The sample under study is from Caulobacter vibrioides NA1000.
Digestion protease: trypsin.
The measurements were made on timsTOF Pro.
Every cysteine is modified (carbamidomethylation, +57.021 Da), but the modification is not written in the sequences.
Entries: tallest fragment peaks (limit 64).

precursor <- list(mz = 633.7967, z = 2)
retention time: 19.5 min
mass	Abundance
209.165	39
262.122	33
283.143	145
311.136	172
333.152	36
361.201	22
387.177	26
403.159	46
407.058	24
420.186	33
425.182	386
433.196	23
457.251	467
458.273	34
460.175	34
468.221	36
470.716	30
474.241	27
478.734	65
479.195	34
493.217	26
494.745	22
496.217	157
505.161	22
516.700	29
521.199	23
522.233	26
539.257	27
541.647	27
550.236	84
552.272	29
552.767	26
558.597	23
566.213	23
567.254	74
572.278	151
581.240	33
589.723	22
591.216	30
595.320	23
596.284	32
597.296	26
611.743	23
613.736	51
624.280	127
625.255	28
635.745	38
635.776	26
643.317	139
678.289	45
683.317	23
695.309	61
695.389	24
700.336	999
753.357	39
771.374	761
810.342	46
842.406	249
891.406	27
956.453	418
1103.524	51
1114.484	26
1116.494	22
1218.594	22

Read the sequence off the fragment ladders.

The neutral mass of the precursor (m/z 633.7967, 2+) is 1265.579 Da.

Stepping through the y ions from the C-terminus, beginning from water plus a proton (19.018):
y(n) 457.251: +438.233 = an unread stretch
y(n) 572.278: +115.027 = D
y(n) 643.317: +71.039 = A
y(n) 700.336: +57.019 = G
y(n) 771.374: +71.038 = A
y(n) 842.406: +71.032 = A
y(n) 956.453: +114.047 = N
y(n) 1103.524: +147.071 = F
Remaining mass between the last y ion and MH+: 163.06 = Y

Reading from the N-terminal end, the b series starts at a proton (1.007):
b2 311.136: +310.129 = a gap (could be F + Y, in either order)
b3 425.182: +114.046 = N
b4 496.217: +71.035 = A
b5 567.254: +71.037 = A
b6 624.280: +57.026 = G
b7 695.309: +71.029 = A
b8 810.342: +115.033 = D
Delta (MH+ - H2O - last b): 438.23 = an unread stretch

What the steps support is YFNAAGAD[gap 438.233]; they leave the rest open.

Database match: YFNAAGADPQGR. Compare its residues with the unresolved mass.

438.233 Da is PQGR, whose residues add up to 438.234.
Total: 1265.579 Da calculated, 1265.579 Da from the precursor.

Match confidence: 0.99
Fragment matches: 700.34 = y7; 771.37 = y8; 457.25 = y4; 956.45 = y10; 425.18 = b3; 842.41 = y9; 311.14 = b2; 496.22 = b4; 572.28 = y5; 283.14 = a2; 643.32 = y6; 624.28 = b6; 550.24 = b5-NH3; 567.25 = b5; 478.73 = y10^2+; 695.31 = b7; 1103.52 = y11; 810.34 = b8; 678.29 = b7-NH3; 753.36 = y8-H2O; 468.22 = a4; 333.15 = int. FNA; 479.20 = b4-NH3; 596.28 = a6; 552.27 = y11^2+; 539.26 = a5; 683.32 = y7-NH3